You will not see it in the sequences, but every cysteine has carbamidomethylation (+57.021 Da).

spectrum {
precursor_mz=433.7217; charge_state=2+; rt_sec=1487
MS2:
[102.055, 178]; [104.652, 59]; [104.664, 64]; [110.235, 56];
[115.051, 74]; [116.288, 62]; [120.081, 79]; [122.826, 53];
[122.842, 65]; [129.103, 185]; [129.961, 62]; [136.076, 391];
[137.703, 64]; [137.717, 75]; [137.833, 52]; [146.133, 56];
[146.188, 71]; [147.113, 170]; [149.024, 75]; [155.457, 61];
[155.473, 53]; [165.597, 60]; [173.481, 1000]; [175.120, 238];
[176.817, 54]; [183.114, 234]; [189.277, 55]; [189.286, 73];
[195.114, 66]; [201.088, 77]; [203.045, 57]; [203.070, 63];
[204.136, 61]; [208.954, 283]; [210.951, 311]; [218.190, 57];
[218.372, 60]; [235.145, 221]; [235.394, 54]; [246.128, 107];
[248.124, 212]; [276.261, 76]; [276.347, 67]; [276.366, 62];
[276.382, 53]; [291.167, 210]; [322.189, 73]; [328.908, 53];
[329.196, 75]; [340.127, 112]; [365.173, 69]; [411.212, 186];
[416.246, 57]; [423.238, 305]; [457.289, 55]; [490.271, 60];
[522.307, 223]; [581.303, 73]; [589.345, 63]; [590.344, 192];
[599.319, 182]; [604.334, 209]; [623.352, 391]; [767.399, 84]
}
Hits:
* GGETVTFR (99%)
Chemical formula: C37H59N11O13
Error: -0.6 ppm
Explained intensity: 19%
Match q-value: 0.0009
Source protein: Multiphosphoryl transfer protein, putative (DVU_0981, Q72DE8)
Position in protein: 221-228
Residues the ladder does not order: none
Peak assignments: y1 at 175.120, y2 at 322.189, y3 at 423.238, y4 at 522.307, y5 at 623.352, b2 at 115.051, imm. E at 102.055, imm. F at 120.081

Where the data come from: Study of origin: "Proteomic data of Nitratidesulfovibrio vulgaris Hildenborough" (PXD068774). The sample was prepared from Nitratidesulfovibrio vulgaris str. Hildenborough. Conditions of this sample: strain: Hildenborough DSM 644; material: whole cell pellet; treatment: no sulfamethoxazole; dose: 0 µM; medium: hydrogen, acetate, sulfate; time: day 31, late stationary phase; extract: tryptic digest of crude extract. Enzyme: trypsin. Instrument: Orbitrap Fusion (fragmentation by HCD).